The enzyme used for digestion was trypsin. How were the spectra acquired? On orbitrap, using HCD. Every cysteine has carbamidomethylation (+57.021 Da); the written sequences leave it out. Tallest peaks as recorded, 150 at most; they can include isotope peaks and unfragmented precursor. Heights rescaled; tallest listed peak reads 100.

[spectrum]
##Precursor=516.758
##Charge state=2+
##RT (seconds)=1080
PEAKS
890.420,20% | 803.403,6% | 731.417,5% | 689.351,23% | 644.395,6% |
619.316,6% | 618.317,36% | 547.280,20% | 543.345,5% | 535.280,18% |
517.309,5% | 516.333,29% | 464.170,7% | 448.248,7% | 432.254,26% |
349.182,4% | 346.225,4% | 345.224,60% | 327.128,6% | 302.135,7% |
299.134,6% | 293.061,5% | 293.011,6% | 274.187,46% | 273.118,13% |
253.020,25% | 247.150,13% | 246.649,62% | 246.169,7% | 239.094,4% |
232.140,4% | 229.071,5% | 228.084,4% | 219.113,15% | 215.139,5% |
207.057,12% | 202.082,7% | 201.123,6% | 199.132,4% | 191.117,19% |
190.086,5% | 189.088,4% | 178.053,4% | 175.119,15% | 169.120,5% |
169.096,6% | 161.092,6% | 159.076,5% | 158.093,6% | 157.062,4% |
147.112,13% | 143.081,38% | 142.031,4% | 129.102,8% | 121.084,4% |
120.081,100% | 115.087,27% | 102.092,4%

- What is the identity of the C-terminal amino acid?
  R (arginine).

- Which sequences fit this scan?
  AASNAADSLGR 0.99

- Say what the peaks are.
  m/z 115.09: a2
m/z 143.08: b2
m/z 158.09: y1-NH3
m/z 175.12: y1
m/z 232.14: y2
m/z 273.12: ASN internal
m/z 327.13: b4-NH3
m/z 345.22: y3
m/z 346.23: y3 isotope
m/z 432.25: y4
m/z 547.28: y5
m/z 618.32: y6
m/z 619.32: y6 isotope
m/z 689.35: y7
m/z 803.40: y8
m/z 890.42: y9

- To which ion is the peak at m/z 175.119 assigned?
  m/z 175.119 is y1: the last residue (R), charge 1+.

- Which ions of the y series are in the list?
  y1, y2, y3, y4, y5, y6, y7, y8 and y9.

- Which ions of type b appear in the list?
  b2.